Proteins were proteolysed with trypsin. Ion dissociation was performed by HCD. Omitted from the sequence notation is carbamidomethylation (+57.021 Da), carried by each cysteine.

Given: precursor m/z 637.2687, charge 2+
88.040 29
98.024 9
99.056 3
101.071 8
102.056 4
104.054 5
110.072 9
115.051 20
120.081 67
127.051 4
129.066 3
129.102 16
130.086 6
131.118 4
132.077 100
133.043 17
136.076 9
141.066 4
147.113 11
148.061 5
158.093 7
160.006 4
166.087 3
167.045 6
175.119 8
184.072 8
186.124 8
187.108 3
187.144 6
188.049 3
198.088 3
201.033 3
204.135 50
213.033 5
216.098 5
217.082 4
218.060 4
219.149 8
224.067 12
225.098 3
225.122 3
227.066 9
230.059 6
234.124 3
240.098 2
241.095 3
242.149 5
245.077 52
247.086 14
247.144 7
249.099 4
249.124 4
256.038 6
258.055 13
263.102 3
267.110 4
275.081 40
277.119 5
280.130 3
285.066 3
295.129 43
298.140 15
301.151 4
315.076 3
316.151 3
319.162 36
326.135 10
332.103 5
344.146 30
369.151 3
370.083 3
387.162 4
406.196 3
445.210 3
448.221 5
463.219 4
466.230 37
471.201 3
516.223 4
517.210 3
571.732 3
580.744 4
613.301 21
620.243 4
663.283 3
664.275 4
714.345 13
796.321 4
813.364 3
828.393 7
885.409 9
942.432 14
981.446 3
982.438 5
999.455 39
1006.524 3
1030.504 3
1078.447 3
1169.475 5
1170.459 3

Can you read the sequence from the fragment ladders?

At charge 2+, a precursor m/z of 637.2687 gives a neutral mass of 1272.523 Da.

Stepping through the y ions from the C-terminus, beginning from water plus a proton (19.018):
y1 147.113: +128.095 = K
y2 204.135: +57.022 = G
y3 319.162: +115.027 = D
y4 466.230: +147.068 = F
y5 613.301: +147.071 = F
y6 714.345: +101.044 = T
y7 828.393: +114.048 = N
y8 885.409: +57.016 = G
y9 942.432: +57.023 = G
y10 999.455: +57.023 = G
MH+ minus the last y ion: 274.08 = possibly C(+57.02) + N

b ladder as read from the N-terminus, with a proton (1.007) as the base:
b2 275.081: +274.074 = possibly C(+57.02) + N
b3 332.103: +57.022 = G

These singly charged ions give only part of the sequence: [274.074 Da]GGGNTFFDGK.

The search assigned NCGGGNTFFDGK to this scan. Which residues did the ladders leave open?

The gap of 274.074 is NC[Carbamidomethyl], calculated 274.074.
The whole peptide comes to 1272.519 Da, against 1272.523 measured.

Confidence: 99%
Peaks accounted for: 120.08 = Imm-F, 204.14 = y2, 275.08 = b2, 999.46 = y10, 466.23 = y4, 319.16 = y3, 88.04 = Imm-D, 613.30 = y5, 133.04 = Imm-C(cam), 129.10 = y1-H2O, 942.43 = y9, 247.09 = a2, 258.06 = b2-NH3, 714.35 = y6, 147.11 = y1, 885.41 = y8, 186.12 = y2-H2O, 828.39 = y7, 130.09 = y1-NH3, 332.10 = b3, 448.22 = y4-H2O, 301.15 = y3-H2O, 187.11 = y2-NH3, 315.08 = b3-NH3, 981.45 = y10-H2O, 571.73 = y11-NH3++